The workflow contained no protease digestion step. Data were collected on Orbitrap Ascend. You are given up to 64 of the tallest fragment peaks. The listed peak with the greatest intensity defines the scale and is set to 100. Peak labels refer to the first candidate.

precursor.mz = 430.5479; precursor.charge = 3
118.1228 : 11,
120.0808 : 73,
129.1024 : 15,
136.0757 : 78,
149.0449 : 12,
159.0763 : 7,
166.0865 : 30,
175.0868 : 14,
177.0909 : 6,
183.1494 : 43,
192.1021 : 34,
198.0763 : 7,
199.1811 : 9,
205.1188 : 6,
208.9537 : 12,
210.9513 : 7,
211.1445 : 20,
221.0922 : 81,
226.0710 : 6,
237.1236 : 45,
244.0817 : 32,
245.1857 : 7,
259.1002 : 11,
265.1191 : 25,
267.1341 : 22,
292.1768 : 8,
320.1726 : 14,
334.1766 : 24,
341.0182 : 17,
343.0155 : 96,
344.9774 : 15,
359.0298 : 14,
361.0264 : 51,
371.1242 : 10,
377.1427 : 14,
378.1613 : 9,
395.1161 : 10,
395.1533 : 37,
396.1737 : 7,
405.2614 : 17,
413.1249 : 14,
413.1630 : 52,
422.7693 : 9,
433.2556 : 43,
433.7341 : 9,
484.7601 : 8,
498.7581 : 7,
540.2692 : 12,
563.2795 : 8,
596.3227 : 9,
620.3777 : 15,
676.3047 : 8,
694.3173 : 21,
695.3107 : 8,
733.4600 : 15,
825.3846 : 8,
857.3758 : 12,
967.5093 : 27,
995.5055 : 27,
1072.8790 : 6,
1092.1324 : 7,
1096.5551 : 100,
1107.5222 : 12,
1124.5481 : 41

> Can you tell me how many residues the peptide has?
Residue count: 9.

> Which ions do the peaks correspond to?
- 166.0865: y1 +F
- 694.3173: y5
- 857.3758: y6 +Y
- 320.1726: b2 +RY
- 433.2556: b3 +I
- 596.3227: b4 +Y
- 433.7341: b6^2 +NR
- 995.5055: b7 +E
- 1124.5481: b8 +E
- 676.3047: y5-H2O
- 1107.5222: b8-NH3
- 292.1768: a2
- 405.2614: a3
- 967.5093: a7
- 1096.5551: a8
- 120.0808: imm F
- 136.0757: imm Y

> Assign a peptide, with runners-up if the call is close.
RYIYNREEF - 0.99

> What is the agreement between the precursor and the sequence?
Using the theoretical m/z of 430.5473, one obtains an error of +1.4 ppm.

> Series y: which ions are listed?
y1, y5 and y6.